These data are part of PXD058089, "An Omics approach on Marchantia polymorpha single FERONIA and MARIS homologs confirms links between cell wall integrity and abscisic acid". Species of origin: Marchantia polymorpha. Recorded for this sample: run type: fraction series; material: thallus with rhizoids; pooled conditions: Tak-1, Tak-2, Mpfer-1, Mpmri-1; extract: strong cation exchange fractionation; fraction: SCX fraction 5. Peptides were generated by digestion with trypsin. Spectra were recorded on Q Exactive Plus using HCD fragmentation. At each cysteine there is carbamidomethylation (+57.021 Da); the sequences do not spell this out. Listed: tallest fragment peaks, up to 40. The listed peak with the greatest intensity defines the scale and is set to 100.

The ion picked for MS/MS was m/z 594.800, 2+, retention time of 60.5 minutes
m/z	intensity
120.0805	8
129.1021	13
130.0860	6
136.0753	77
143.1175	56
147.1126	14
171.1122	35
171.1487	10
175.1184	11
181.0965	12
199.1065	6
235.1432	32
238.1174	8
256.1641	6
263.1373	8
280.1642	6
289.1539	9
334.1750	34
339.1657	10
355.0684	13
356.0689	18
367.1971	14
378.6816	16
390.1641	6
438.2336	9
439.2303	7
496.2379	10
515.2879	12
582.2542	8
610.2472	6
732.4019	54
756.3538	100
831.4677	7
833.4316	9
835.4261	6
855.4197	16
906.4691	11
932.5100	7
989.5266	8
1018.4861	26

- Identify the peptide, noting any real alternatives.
  AVYVPYEGYK
Match confidence: confident, 99%
Other contenders: n/a

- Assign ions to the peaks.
  147.1126 y1; 367.1971 y3; 496.2379 y4; 756.3538 y6; 378.6816 y6(2+); 855.4197 y7; 1018.4861 y8; 171.1122 b2; 334.1750 b3; 129.1021 y1-H2O; 130.0860 y1-NH3; 143.1175 a2; 235.1432 VY-CO internal; 263.1373 VY internal; 390.1641 PYE internal; 610.2472 PYEGY internal; 136.0753 Imm-Y

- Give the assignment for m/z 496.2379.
  m/z 496.2379 represents y4, namely the last 4 residues (EGYK), charge 1+.

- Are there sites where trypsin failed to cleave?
  None.